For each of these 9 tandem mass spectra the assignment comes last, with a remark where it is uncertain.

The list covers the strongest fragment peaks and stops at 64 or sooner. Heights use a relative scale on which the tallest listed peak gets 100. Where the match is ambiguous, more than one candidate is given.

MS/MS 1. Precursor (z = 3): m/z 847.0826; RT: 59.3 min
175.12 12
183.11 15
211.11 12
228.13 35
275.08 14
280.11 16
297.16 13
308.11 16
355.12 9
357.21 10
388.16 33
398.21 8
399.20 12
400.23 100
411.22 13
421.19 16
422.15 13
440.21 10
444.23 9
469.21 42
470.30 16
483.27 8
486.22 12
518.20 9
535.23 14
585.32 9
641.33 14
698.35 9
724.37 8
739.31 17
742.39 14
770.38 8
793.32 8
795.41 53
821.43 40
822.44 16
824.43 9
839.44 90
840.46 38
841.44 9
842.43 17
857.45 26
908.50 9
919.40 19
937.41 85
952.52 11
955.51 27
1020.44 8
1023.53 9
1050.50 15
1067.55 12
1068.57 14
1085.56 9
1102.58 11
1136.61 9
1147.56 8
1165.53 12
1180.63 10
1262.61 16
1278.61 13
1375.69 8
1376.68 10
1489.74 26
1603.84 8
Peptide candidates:
1) LNC(+57.02)FLEQDLKLDIPTGTT(+79.97)PQR	0.98
Modified residues: carbamidomethylation on C3 and phosphorylation on T18 | Molecular formula: C107H176N29O38PS | Intensity explained: 60% | Observed mass: 2538.226 Da
Assigned peaks:
y1: 175.12
y3: 400.23
y6: 739.31
y8: 937.41
y8(2+): 469.21
y9: 1050.50
y10: 1165.53
y11: 1278.61
b2: 228.13
b3: 388.16
b4: 535.23
b8: 1020.44
b12: 1489.74
y4-H3PO4: 483.27
y6-H3PO4: 641.33
y7-H3PO4: 742.39
y8-H3PO4: 839.44
y8-H2O: 919.40
y9-H3PO4: 952.52
y10-H3PO4: 1067.55
y11-H3PO4: 1180.63
y19-H2O(2+): 1147.56
b2-NH3: 211.11
b4-NH3: 518.20
internal-NC(+57.02): 275.08
internal-C(+57.02)F: 308.11
internal-DLK: 357.21
internal-C(+57.02)FL: 421.19
internal-NC(+57.02)F: 422.15
internal-DLKL: 470.30
internal-LEQD: 486.22

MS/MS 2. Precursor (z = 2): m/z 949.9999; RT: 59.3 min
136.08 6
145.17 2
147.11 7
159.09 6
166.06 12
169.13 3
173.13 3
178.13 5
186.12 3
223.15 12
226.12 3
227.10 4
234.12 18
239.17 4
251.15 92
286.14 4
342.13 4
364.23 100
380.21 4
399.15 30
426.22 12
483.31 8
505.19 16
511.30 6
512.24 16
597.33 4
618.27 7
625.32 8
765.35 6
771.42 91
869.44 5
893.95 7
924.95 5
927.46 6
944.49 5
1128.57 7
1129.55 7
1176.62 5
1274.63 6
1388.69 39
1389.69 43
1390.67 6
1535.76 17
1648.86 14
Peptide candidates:
1) LHLFPDEYIPE(+57.02)DILK	0.20
2) LHLFPDEYIPED(+57.02)ILK	0.20
3) something unlisted	0.60
Observed mass: 1897.985 Da
Assigned peaks (first sequence):
y1: 147.11
y6: 771.42
y9: 1176.62
y11: 1388.69
y12: 1535.76
y13: 1648.86
b2: 251.15
b3: 364.23
b4: 511.30
b9: 1128.57
a2: 223.15
a4: 483.31
internal-PDE: 342.13
internal-PE(+57.02)D: 399.15
internal-PDEY: 505.19
internal-IPE(+57.02)D: 512.24
internal-PDEYI: 618.27
internal-PE(+57.02)DIL: 625.32
imm(Y): 136.08
y11 isotope: 1389.69

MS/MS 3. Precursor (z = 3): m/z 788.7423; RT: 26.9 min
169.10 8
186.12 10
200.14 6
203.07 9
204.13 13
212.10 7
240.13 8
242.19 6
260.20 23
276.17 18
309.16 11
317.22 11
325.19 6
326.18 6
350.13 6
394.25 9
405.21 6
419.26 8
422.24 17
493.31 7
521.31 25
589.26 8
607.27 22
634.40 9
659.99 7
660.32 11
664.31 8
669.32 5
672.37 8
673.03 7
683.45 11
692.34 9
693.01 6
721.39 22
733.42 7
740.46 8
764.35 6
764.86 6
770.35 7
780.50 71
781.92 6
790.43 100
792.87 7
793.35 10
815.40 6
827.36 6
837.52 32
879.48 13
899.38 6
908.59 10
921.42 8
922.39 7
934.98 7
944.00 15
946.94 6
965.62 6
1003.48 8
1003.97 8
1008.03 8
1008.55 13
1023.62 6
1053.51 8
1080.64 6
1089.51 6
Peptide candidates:
1) SDFKEYEKEQDKPPNLVLK(+57.02)	0.20
2) SDFKEYEKEQDK(+57.02)PPNLVLK	0.20
3) SDFKEYEK(+57.02)EQDKPPNLVLK	0.15
4) SDFKEYEKE(+57.02)QDKPPNLVLK	0.10
5) something unlisted	0.35
Observed mass: 2363.205 Da
Assigned peaks (first sequence):
y1: 204.13
y2: 317.22
y6: 740.46
y7: 837.52
y7(2+): 419.26
y8: 965.62
y9: 1080.64
y12(2+): 733.42
y14(2+): 879.48
y15(2+): 944.00
y16(2+): 1008.03
y16(3+): 672.37
y17(3+): 721.39
b2: 203.07
b3: 350.13
b5: 607.27
b7: 899.38
b12(2+): 764.35
y1-H2O: 186.12
y15-H2O(2+): 934.98
b5-H2O: 589.26
internal-PPN: 309.16
internal-PNL: 325.19
internal-FKE: 405.21
internal-PPNL: 422.24
internal-PPNLV: 521.31
internal-PPNLVL: 634.40

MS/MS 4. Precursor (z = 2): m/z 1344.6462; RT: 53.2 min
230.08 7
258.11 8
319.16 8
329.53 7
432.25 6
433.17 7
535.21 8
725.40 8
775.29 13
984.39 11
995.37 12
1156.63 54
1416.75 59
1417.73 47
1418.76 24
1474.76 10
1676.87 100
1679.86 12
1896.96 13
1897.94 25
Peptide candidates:
1) NDTGFQEGYPYPYPHTLYLLD(+57.02)K	0.35
2) something unlisted	0.65
Observed mass: 2687.278 Da
Assigned peaks:
y2: 319.16
y3: 432.25
y9: 1156.63
y11: 1416.75
y13: 1676.87
y15: 1896.96
b2: 230.08
b5: 535.21
b7-NH3: 775.29
b9-NH3: 995.37
internal-QE: 258.11

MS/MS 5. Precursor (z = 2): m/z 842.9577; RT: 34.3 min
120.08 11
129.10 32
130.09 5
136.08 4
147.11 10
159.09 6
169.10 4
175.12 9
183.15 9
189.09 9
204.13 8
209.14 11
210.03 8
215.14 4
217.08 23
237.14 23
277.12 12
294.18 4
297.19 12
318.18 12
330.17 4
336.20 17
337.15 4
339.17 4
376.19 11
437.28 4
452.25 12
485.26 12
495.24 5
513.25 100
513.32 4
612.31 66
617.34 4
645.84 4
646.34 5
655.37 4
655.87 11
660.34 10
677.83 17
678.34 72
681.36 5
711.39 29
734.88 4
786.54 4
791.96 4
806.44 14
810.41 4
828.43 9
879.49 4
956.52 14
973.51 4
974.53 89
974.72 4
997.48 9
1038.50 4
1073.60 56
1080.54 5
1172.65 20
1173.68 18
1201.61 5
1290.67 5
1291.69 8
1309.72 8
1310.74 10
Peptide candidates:
1) (+27.99)-TFVHVVPAKPEGTFK	0.85
2) something unlisted	0.15
Modified residues: formylation on the N-terminus | Molecular formula: C80H121N19O21 | Intensity explained: 73% | Observed mass: 1683.901 Da
Assigned peaks:
y1: 147.11
y2: 294.18
y4: 452.25
y6: 678.34
y7: 806.44
y9: 974.53
y10: 1073.60
y11: 1172.65
y12: 1309.72
y12(2+): 655.37
b2: 277.12
b3: 376.19
b4: 513.25
b5: 612.31
b6: 711.39
b11(2+): 617.34
b12: 1290.67
b12(2+): 645.84
y1-H2O: 129.10
y1-NH3: 130.09
y6-H2O: 660.34
y9-H2O: 956.52
y12-H2O: 1291.69
b4-H2O: 495.24
internal-PA: 169.10
internal-VH-CO: 209.14
internal-VH: 237.14
internal-PAK: 297.19
internal-VHV: 336.20
imm(F): 120.08
b12(2+) isotope: 646.34

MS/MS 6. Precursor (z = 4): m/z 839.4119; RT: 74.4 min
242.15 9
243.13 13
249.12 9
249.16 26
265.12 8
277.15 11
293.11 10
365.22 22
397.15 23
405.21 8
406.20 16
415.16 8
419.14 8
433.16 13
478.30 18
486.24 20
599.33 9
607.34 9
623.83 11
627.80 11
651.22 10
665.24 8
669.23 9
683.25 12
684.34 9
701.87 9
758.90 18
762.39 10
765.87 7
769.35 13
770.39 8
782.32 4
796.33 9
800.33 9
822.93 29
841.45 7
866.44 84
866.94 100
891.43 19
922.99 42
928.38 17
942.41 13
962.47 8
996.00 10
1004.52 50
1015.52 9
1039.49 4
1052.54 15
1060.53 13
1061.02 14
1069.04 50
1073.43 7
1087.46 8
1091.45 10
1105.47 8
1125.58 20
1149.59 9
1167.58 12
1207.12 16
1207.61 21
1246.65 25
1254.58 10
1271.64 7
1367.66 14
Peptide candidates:
1) E(+14.02)FC(+57.02)SYLQYLEYLSQNRPPPNAYELFAK	0.65
2) something unlisted	0.35
Observed mass: 3353.618 Da
Assigned peaks:
y3: 365.22
y4: 478.30
y5: 607.34
y7: 841.45
y9: 1052.54
y10: 1149.59
y11: 1246.65
y11(2+): 623.83
y12(2+): 701.87
y13(2+): 758.90
y14(2+): 822.93
y15(2+): 866.44
y16(2+): 922.99
y17(2+): 1004.52
y18(2+): 1069.04
y19(2+): 1125.58
y20(2+): 1207.12
b7: 942.41
b8: 1105.47
y17-NH3(2+): 996.00
y18-NH3(2+): 1060.53
b3-H2O: 433.16
b5-H2O: 683.25
b6-H2O: 796.33
b8-H2O: 1087.46
internal-LQ: 242.15
internal-LE: 243.13
internal-YL-CO: 249.16
internal-EY-CO: 265.12
internal-YL: 277.15
internal-EY: 293.11
internal-YLQ: 405.21
internal-YLE: 406.20
internal-SQNR: 486.24
y15(2+) isotope: 866.94

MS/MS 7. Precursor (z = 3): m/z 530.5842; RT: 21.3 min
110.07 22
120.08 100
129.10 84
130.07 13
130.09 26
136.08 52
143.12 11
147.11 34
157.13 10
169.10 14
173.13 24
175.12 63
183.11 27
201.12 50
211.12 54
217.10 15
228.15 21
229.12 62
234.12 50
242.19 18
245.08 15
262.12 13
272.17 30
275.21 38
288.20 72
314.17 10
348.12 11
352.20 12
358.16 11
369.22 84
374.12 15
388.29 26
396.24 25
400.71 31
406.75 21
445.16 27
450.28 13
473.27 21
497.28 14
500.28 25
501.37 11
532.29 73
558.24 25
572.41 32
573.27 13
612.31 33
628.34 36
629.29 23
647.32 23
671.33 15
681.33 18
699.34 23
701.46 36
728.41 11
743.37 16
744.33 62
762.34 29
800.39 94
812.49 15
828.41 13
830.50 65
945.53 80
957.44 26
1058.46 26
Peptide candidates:
1) ARPATDSFD(-18.01)DYPPR	0.85
2) something unlisted	0.15
Modified residues: dehydration on D9 | Molecular formula: C70H100N20O23 | Intensity explained: 35% | Observed mass: 1588.731 Da
Assigned peaks:
y1: 175.12
y2: 272.17
y3: 369.22
y4: 532.29
y5: 647.32
y6: 744.33
b2: 228.15
b4: 396.24
b5: 497.28
b6: 612.31
b7: 699.34
b10: 1058.46
y3-NH3: 352.20
b2-NH3: 211.12
b7-H2O: 681.33
b8-H2O: 828.41
imm(F): 120.08
imm(Y): 136.08

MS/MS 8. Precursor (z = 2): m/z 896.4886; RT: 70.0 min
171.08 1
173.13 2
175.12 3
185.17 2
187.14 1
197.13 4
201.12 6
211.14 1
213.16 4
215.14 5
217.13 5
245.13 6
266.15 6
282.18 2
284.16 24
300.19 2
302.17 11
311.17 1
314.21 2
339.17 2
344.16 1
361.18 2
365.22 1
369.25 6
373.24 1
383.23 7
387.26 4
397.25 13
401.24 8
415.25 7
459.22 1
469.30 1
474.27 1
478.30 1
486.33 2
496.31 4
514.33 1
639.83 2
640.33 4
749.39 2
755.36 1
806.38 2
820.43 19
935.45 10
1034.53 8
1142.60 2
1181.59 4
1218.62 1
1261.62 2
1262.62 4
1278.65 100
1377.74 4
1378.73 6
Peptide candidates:
1) LTSLVPFVDAFQLE(+57.02)R	0.90
Modified residues: carbamidomethylation on E14 | Molecular formula: C83H130N20O24 | Intensity explained: 80% | Observed mass: 1790.963 Da
Assigned peaks:
y1: 175.12
y2: 361.18
y3: 474.27
y5: 749.39
y6: 820.43
y8: 1034.53
y9: 1181.59
y10: 1278.65
y10(2+): 639.83
b2: 215.14
b3: 302.17
b4: 415.25
b5: 514.33
y2-NH3: 344.16
y7-H2O(2+): 459.22
y10-NH3: 1261.62
b2-H2O: 197.13
b3-H2O: 284.16
b4-H2O: 397.25
b5-H2O: 496.31
a2: 187.14
a4: 387.26
a5: 486.33
internal-SL-CO: 173.13
internal-LV-CO: 185.17
internal-SL: 201.12
internal-LV: 213.16
internal-PF-CO: 217.13
internal-PF: 245.13
internal-SLV-H2O: 282.18
internal-SLV: 300.19
internal-TSLV: 401.24

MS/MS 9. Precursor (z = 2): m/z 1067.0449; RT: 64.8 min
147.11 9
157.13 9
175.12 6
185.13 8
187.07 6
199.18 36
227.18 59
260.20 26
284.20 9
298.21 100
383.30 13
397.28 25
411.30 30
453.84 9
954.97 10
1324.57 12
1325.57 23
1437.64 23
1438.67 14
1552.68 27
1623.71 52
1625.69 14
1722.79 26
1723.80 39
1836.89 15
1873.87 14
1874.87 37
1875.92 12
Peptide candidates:
1) LLAIVADLYEQEQYSDLK with a sodium ion in place of a proton (+21.982 Da); the site is not settled	0.90
Observed mass: 2132.075 Da
Assigned peaks:
y1: 147.11
y2: 260.20
y10: 1324.57
y11: 1437.64
y12: 1552.68
y13: 1623.71
y14: 1722.79
b2: 227.18
b3: 298.21
b4: 411.30
b16: 1873.87
a2: 199.18
a4: 383.30
internal-LA-CO: 157.13
internal-LA: 185.13
internal-AD: 187.07
internal-AIV: 284.20
internal-LAIV: 397.28
y14 isotope: 1723.80

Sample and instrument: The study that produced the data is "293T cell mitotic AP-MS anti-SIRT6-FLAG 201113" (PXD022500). In terms of species, the sample is from Homo sapiens. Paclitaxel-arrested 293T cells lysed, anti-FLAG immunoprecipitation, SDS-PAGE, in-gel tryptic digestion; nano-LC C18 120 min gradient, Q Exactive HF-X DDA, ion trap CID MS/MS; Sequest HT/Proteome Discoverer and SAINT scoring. The proteins had been digested by trypsin. Note that fragmentation was by HCD.